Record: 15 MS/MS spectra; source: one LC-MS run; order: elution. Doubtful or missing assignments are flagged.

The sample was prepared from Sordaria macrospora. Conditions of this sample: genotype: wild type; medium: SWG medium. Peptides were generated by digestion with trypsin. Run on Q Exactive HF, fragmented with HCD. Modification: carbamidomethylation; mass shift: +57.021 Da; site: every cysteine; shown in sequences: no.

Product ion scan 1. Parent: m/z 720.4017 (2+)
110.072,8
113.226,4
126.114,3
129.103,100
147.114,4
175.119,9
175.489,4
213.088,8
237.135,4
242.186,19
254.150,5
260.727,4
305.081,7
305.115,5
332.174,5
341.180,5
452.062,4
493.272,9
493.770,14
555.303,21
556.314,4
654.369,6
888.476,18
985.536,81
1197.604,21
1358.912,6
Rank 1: LKPDPPHVHTAAR with an M+1 precursor
Confidence: firm
Alternatives: n/a
PTMs: none; Residues the ladder does not order: L1-K2, P3-D4, P6-H7, H9-A12
Peaks accounted for: y1 = 175.119; y5 = 555.303; y6 = 654.369; y8 = 888.476; y9 = 985.536; y9(2+) = 493.272; y11 = 1197.604; b2 = 242.186; int. PD = 213.088; int. HV = 237.135; int. PPH = 332.174; int. KPD = 341.180; imm(H) = 110.072; y9(2+) M+1 = 493.770

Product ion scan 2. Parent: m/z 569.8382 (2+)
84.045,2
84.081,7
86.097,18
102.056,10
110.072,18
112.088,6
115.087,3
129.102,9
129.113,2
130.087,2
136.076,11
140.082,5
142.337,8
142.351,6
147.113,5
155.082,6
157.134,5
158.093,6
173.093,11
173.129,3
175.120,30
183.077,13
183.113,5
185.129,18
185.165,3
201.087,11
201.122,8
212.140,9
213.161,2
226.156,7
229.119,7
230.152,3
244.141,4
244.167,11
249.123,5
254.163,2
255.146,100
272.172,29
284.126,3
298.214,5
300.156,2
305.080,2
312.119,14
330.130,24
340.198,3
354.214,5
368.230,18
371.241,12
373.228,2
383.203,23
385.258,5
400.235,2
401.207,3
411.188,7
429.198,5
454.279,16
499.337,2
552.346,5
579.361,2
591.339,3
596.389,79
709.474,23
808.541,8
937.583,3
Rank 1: EAEVLPKPVR with an M+1 precursor
Confidence: firm
Alternatives: n/a
PTMs: none; Residues the ladder does not order: E1-A2, P8-V9
Peaks accounted for: y1 = 175.120; y3 = 371.241; y4 = 499.337; y5 = 596.389; y6 = 709.474; y7 = 808.541; y8 = 937.583; b2 = 201.087; b3 = 330.130; b4 = 429.198; y1-NH3 = 158.093; y3-NH3 = 354.214; y5-NH3 = 579.361; b2-H2O = 183.077; b3-H2O = 312.119; b4-H2O = 411.188; a1 = 102.056; a2 = 173.093; a4 = 401.207; int. VL-CO = 185.165; int. EV-CO = 201.122; int. VL = 213.161; int. PK = 226.156; int. EV = 229.119; int. AEV = 300.156; imm(E-H2O) = 84.045; imm(K-NH3) = 84.081; imm(L/I) = 86.097; imm(R-NH3) = 112.088; imm(R) = 129.113

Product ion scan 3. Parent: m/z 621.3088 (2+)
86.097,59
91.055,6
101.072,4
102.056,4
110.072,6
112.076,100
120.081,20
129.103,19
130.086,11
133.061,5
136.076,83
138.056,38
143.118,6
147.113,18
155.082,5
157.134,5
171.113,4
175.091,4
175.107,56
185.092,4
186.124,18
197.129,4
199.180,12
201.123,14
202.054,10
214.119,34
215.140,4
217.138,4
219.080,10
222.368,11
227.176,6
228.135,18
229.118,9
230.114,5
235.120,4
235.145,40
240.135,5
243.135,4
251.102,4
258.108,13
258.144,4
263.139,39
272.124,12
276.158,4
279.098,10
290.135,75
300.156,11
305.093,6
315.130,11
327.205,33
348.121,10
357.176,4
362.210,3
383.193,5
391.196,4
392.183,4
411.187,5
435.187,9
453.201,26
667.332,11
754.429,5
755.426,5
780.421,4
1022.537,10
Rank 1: AM[+15.9949]ELIYDLEK with an M+1 precursor
Confidence: tentative
Alternatives: n/a
Peaks accounted for: y1 = 147.113; y2 = 276.158; y5 = 667.332; y6 = 780.421; y8 = 1022.537; b2 = 219.080; b3 = 348.121; y1-H2O = 129.103; y1-NH3 = 130.086; y2-H2O = 258.144; b2-CH4SO = 155.082; int. IYD = 392.183; imm(L/I) = 86.097; imm(E) = 102.056; imm(Y) = 136.076

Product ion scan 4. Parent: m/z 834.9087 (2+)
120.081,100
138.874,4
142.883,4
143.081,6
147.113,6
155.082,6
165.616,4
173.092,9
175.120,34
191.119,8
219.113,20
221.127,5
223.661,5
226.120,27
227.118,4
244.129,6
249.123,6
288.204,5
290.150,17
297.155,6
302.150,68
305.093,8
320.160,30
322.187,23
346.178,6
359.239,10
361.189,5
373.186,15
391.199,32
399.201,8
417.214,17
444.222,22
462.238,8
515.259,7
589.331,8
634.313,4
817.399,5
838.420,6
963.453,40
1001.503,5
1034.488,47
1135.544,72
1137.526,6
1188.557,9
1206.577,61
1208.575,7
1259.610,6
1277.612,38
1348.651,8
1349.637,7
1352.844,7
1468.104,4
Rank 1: ATFAAATAENMTEAIR with an M+1 precursor
Confidence: firm
Alternatives: n/a
PTMs: none; Residues the ladder does not order: A1-T2, E9-M11, T12-E13
Peaks accounted for: y1 = 175.120; y2 = 288.204; y3 = 359.239; y5 = 589.331; y8 = 963.453; y9 = 1034.488; y10 = 1135.544; y11 = 1206.577; y12 = 1277.612; y13 = 1348.651; b2 = 173.092; b3 = 320.160; b4 = 391.199; b5 = 462.238; b7 = 634.313; y7-NH3 = 817.399; y11-H2O = 1188.557; y12-H2O = 1259.610; b2-H2O = 155.082; b3-H2O = 302.150; b4-H2O = 373.186; b5-H2O = 444.222; b6-H2O = 515.259; int. AA = 143.081; int. FA-CO = 191.119; int. FA = 219.113; int. TF-CO = 221.127; int. AAT-H2O = 226.120; int. AAT = 244.129; int. TF = 249.123; int. FAA = 290.150; int. FAAA = 361.189; imm(F) = 120.081

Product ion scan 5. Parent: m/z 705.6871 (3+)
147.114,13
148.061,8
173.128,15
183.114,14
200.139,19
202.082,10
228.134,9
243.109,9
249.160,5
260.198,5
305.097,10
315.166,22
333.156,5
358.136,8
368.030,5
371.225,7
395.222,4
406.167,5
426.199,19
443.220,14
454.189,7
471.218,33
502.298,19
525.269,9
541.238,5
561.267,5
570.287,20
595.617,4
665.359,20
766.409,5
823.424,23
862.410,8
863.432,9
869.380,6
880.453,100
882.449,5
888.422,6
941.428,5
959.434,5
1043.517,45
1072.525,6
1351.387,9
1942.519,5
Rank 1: LADGNEIPM[+15.9949]LGYGLGTANYK with an M+2 precursor
Confidence: good
Alternatives: n/a
PTMs: oxidation on M9; Residues the ladder does not order: L1-N5, E6-L10, G11-Y12, L14-Y19
Peaks accounted for: y1 = 147.114; y7 = 766.409; y8 = 823.424; y10 = 1043.517; b5 = 471.218; y11-NH3(2+) = 570.287; b5-NH3 = 454.189; int. GLG = 228.134; int. ADGN = 358.136

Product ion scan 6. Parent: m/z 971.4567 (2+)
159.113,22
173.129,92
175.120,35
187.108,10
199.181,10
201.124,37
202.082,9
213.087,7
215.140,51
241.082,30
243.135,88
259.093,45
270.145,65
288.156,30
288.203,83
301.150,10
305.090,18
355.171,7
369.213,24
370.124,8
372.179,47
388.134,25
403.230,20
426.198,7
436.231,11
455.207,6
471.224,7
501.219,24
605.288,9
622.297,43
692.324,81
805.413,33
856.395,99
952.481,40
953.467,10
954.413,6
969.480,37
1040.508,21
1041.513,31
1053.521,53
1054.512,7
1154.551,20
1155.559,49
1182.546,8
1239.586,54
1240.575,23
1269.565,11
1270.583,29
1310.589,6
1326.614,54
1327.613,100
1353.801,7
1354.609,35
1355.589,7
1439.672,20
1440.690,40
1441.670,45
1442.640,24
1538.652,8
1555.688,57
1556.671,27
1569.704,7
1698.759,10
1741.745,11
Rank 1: SISVNSDGETFISSDDLR
Confidence: firm
Alternatives: n/a
PTMs: none; Residues the ladder does not order: S1-I2, N5-S6, G8-E9, S14-D15
Peaks accounted for: y1 = 175.120; y2 = 288.203; y3 = 403.230; y5 = 605.288; y6 = 692.324; y7 = 805.413; y8 = 952.481; y9 = 1053.521; y11 = 1239.586; y12 = 1354.609; y14 = 1555.688; b2 = 201.124; b3 = 288.156; y14-NH3 = 1538.652; b3-H2O = 270.145; b4-H2O = 369.213; a2 = 173.129; int. SV-CO = 159.113; int. SV = 187.108; int. NS = 202.082; int. SVN = 301.150

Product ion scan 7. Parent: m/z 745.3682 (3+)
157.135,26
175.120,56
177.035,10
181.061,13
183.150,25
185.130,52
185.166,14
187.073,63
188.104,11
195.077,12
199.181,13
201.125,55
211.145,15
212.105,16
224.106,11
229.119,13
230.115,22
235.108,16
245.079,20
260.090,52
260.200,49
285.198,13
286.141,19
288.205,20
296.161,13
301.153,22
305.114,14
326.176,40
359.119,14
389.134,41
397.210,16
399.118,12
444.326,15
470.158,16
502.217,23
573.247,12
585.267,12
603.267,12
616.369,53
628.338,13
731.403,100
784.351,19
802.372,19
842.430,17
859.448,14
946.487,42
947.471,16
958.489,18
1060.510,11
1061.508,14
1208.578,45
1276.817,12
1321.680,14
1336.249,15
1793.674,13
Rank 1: SGDELTQALADANSQN[+0.9840]GDAILK with an M+2 precursor
Confidence: good
Alternatives: n/a
PTMs: deamidation on N16; Residues the ladder does not order: S1-D3, Q7-A8, L9-A12, G17-D18, A19-I20, L21-K22
Peaks accounted for: y2 = 260.200; y4 = 444.326; y6 = 616.369; y7 = 731.403; y8 = 859.448; y9 = 946.487; y10 = 1060.510; b3 = 260.090; b4 = 389.134; b5 = 502.217; b6 = 603.267; b8 = 802.372; y8-NH3 = 842.430; b6-H2O = 585.267; b8-H2O = 784.351; int. TQA = 301.153; y10 M+1 = 1061.508

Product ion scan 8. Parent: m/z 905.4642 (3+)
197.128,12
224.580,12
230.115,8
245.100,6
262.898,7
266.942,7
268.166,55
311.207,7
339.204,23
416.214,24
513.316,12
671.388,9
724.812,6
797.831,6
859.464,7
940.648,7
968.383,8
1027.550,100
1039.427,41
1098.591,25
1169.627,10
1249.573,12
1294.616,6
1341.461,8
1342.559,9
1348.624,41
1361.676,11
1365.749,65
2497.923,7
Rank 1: GDLGHETEEAPLVPVAAPAAAAELAASR with an M+1 precursor
Confidence: good
Alternatives: n/a
PTMs: none; Residues the ladder does not order: G1-E9, P11-L12, P14-V15, P18-A19, A20-R28
Peaks accounted for: y9 = 859.464; y11 = 1027.550; y12 = 1098.591; y13 = 1169.627; y15 = 1365.749; b9 = 968.383; b10 = 1039.427; b12 = 1249.573; b13 = 1348.624; int. VP = 197.128; int. AAS = 230.115; int. PVA = 268.166; int. PVAA = 339.204

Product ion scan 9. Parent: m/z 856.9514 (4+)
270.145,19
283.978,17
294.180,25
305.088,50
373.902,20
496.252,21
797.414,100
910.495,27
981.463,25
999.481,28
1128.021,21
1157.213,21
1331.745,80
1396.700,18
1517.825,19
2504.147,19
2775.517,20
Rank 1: IHTLSSSDGTLSSQPITVLTTSSAQISTLSFSR with an M+2 precursor
Confidence: tentative
Alternatives: n/a
Peaks accounted for: y4 = 496.252; y7 = 797.414; y8 = 910.495; b10 = 999.481; b10-H2O = 981.463

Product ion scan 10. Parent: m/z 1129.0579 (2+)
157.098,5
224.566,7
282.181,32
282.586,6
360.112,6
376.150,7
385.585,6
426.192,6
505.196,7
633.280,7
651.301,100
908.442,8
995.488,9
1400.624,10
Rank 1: LSVINDTIEEFSTGVPYDEK with an M+1 precursor
Confidence: tentative
Alternatives: n/a
Peaks accounted for: y5 = 651.301; y8 = 908.442; y9 = 995.488; y12 = 1400.624; y5-H2O = 633.280; b3-H2O = 282.181; int. GV = 157.098; int. PYD = 376.150; int. PYDE = 505.196

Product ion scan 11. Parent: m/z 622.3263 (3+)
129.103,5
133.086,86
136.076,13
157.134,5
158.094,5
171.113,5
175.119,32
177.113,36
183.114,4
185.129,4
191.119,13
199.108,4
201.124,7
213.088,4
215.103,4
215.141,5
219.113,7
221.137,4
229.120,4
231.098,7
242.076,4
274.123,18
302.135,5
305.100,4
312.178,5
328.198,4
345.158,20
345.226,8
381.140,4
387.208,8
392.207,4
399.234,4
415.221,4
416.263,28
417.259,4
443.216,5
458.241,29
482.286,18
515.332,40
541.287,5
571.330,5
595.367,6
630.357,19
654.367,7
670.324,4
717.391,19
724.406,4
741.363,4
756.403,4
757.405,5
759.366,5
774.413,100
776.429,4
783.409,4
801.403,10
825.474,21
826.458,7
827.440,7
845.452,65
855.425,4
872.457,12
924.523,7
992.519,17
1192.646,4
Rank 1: ICLAITEAFAGSDVAGLR with an M+1 precursor
Confidence: firm
Alternatives: n/a
PTMs: only the fixed ones; Residues the ladder does not order: I1-C2, T6-A8, G16-L17
Peaks accounted for: y1 = 175.119; y3 = 345.226; y4 = 416.263; y5 = 515.332; y6 = 630.357; y7 = 717.391; y8 = 774.413; y9 = 845.452; y10 = 992.519; b2 = 274.123; b3 = 387.208; b4 = 458.241; b5 = 571.330; b8 = 872.457; y1-NH3 = 158.094; y3-NH3 = 328.198; y4-NH3 = 399.234; y8-H2O = 756.403; y9-H2O = 827.440; b6-H2O = 654.367; b7-H2O = 783.409; int. LA-CO = 157.134; int. VA = 171.113; int. LA = 185.129; int. AF-CO = 191.119; int. TE-H2O = 213.088; int. DV = 215.103; int. IT = 215.141; int. AF = 219.113; int. TE = 231.098; int. TEA = 302.135; int. CLA = 345.158; int. AITE = 415.221; y8-H2O M+1 = 757.405

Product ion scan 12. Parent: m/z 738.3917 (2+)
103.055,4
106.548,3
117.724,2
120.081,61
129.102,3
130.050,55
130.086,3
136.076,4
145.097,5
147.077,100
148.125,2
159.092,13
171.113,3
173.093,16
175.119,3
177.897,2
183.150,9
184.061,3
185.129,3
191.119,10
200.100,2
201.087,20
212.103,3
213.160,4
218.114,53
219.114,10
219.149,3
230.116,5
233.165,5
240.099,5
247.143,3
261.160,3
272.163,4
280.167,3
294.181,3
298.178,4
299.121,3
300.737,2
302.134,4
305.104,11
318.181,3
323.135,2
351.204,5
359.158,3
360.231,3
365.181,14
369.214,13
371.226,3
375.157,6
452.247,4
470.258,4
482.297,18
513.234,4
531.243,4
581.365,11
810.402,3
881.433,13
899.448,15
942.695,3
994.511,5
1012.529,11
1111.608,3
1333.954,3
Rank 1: TAEQTPLSALVFAQ
Confidence: firm
Alternatives: n/a
PTMs: none; Residues the ladder does not order: T1-A2, Q4-T5, P6-A9
Peaks accounted for: y1 = 147.077; y2 = 218.114; y3 = 365.181; b2 = 173.093; b3 = 302.134; b5 = 531.243; b9 = 899.448; b10 = 1012.529; b11 = 1111.608; y1-NH3 = 130.050; y2-NH3 = 201.087; b5-H2O = 513.234; b8-H2O = 810.402; b9-H2O = 881.433; b10-H2O = 994.511; a2 = 145.097; int. AL = 185.129; int. FA-CO = 191.119; int. QT-H2O = 212.103; int. LV = 213.160; int. FA = 219.114; int. VF-CO = 219.149; int. QT = 230.116; int. VF = 247.143; int. LSA = 272.163; int. PLS-H2O = 280.167; int. PLS = 298.178; int. VFA = 318.181; int. EQT = 359.158; int. LVF = 360.231; int. PLSA = 369.214; int. PLSAL = 482.297; int. PLSALV = 581.365; imm(F) = 120.081

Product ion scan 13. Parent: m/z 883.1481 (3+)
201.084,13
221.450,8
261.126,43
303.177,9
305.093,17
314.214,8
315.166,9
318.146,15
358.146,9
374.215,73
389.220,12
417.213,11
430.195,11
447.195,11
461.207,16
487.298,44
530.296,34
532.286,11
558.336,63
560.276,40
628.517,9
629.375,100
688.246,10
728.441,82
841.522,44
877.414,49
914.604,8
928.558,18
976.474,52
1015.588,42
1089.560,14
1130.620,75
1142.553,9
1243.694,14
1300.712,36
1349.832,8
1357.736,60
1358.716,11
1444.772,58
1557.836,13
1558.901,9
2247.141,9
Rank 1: LM[+15.9949]AEVPYGVLLSGGLDSSLVAAIAQR with an M+1 precursor
Confidence: firm
Alternatives: n/a
PTMs: oxidation on M2; Residues the ladder does not order: L1-M2, A3-E4, P6-G8, Q25-R26
Peaks accounted for: y2 = 303.177; y3 = 374.215; y4 = 487.298; y5 = 558.336; y6 = 629.375; y7 = 728.441; y8 = 841.522; y9 = 928.558; y10 = 1015.588; y11 = 1130.620; y12 = 1243.694; y13 = 1300.712; y14 = 1357.736; y15 = 1444.772; y16 = 1557.836; b2 = 261.126; b4 = 461.207; b5 = 560.276; b8 = 877.414; b9 = 976.474; b10 = 1089.560; int. LSGG = 315.166; int. PYG = 318.146; int. VPYG = 417.213; int. PYGVL = 530.296

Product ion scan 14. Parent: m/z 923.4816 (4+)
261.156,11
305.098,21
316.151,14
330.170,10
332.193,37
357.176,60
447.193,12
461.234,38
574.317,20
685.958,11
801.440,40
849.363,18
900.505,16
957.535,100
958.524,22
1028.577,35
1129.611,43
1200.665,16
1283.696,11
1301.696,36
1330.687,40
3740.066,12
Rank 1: DIQFETDLDKPVSEVMVTDLITATAGVNLLEANK with an M+1 precursor
Confidence: good
Alternatives: n/a
PTMs: none; Residues the ladder does not order: D1-Q3, F4-D7, L8-I21, N28-L29, N33-K34
Peaks accounted for: y2 = 261.156; y3 = 332.193; y4 = 461.234; y5 = 574.317; y7 = 801.440; y8 = 900.505; y9 = 957.535; y10 = 1028.577; y11 = 1129.611; y12 = 1200.665; y13 = 1301.696; b3 = 357.176; b7 = 849.363; y13-H2O = 1283.696; int. VSE = 316.151; int. SEVM = 447.193

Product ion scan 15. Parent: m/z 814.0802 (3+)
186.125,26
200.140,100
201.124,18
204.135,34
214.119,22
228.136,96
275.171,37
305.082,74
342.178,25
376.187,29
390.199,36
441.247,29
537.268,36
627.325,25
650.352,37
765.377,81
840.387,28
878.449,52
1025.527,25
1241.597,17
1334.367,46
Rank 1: NLNVWTEVIQDTFLDLFDAGK with an M+2 precursor
Confidence: good
Alternatives: NLNVWTEVIQ[+0.9840]DTFLDLFDAGK with an M+1 precursor, speculative
Deamidation and a 13C precursor both add about 1 Da.
PTMs: none; Residues the ladder does not order: N1-L2, T6-Q10, D11-T12, F13-L14, G20-K21
Peaks accounted for (first sequence): y2 = 204.135; y3 = 275.171; y4 = 390.199; y5 = 537.268; y6 = 650.352; y7 = 765.377; y9 = 1025.527; y11 = 1241.597; b2 = 228.136; b3 = 342.178; b4 = 441.247; b5 = 627.325; y2-H2O = 186.125; b7-NH3 = 840.387; a2 = 200.140; int. NV = 214.119; int. FLD = 376.187